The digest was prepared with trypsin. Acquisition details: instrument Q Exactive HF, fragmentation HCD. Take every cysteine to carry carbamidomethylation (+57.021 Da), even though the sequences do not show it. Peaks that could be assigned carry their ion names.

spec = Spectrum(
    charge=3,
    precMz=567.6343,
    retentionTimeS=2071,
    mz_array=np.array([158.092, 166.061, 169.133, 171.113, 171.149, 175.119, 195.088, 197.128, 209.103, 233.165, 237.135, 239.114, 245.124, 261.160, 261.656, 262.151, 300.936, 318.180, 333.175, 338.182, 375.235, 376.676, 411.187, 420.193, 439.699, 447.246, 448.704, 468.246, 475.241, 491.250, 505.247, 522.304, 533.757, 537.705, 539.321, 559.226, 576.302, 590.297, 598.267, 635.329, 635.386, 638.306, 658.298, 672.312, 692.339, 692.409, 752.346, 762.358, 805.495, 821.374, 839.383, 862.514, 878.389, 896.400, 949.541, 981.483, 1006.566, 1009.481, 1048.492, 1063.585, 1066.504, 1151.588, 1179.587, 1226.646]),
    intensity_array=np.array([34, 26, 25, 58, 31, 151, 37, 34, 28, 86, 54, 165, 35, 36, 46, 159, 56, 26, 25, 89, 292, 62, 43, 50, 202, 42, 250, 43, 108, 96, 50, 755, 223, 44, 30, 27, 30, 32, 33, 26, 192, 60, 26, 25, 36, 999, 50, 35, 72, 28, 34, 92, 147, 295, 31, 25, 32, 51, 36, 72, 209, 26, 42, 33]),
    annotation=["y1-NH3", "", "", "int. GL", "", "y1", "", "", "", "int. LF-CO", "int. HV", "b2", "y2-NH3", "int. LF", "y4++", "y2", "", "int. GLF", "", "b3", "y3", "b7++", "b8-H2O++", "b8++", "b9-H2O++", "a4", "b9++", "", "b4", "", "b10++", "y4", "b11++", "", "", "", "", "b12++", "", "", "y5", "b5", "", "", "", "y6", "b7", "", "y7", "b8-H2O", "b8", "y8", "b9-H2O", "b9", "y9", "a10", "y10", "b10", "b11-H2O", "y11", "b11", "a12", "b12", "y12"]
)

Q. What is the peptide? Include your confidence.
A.
  THVHYGGSGLGLFISR - 0.99